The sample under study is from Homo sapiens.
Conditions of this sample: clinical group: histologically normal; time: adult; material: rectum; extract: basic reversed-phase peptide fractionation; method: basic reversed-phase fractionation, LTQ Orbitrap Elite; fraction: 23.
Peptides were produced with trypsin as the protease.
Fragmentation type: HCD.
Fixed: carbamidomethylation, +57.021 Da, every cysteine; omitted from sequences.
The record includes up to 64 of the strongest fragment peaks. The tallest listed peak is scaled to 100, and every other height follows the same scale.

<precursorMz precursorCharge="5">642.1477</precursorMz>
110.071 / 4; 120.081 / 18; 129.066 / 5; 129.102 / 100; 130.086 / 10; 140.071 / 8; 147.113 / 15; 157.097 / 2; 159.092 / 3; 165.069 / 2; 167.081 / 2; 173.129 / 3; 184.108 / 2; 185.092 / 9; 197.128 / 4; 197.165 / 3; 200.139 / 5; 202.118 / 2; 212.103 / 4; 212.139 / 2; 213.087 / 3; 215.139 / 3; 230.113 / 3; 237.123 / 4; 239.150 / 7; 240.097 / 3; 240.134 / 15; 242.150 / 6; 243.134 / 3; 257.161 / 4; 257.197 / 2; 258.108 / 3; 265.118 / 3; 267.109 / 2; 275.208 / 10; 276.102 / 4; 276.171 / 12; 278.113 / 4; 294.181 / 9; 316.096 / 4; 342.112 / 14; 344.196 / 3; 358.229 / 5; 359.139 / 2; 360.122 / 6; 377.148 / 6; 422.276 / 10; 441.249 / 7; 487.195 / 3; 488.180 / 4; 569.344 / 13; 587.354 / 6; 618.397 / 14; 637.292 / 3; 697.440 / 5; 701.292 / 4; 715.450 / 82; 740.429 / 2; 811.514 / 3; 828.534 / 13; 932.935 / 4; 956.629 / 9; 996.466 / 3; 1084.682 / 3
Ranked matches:
  QTM(+15.99)QVDEHARPQTTLEQLQKLPPVFKK - 90%
Modified residues: oxidation on M3; Formula: C141H232N40O43S; Theoretical neutral mass: 3205.6918 Da; Explained intensity: 79%; Protein match: 3-ketoacyl-CoA thiolase, mitochondrial (ACAA2, P42765); Position in protein: 215-241; Precursor neutral mass: 3205.702 Da; Order not fixed by the main ion series: Q1-T2, Q4-L18, P23-V24
Explained peaks: {"147.113": "y1 +K", "275.208": "y2 +K", "422.276": "y3 +F", "618.397": "y5 +PV", "715.450": "y6 +P", "358.229": "y6^2+", "828.534": "y7 +L", "956.629": "y8 +K", "1084.682": "y9 +Q", "230.113": "b2 +QT", "377.148": "b3 +M(+15.99)", "129.102": "y1-H2O", "130.086": "y1-NH3", "257.197": "y2-H2O", "811.514": "y7-NH3", "212.103": "b2-H2O", "213.087": "b2-NH3", "359.139": "b3-H2O", "360.122": "b3-NH3", "487.195": "b4-H2O", "488.180": "b4-NH3", "701.292": "b6-H2O", "932.935": "b16-NH3^2+", "996.466": "b17-H2O^2+", "202.118": "a2", "197.128": "int PV", "215.139": "int TL", "240.097": "int EQ-H2O", "242.150": "int QL", "243.134": "int LE", "257.161": "int QK", "258.108": "int EQ", "267.109": "int EH", "276.102": "int M(+15.99)Q", "276.171": "int FK", "294.181": "int PPV", "344.196": "int PVF", "441.249": "int PPVF", "569.344": "int PPVFK", "110.071": "immonium H", "120.081": "immonium F"}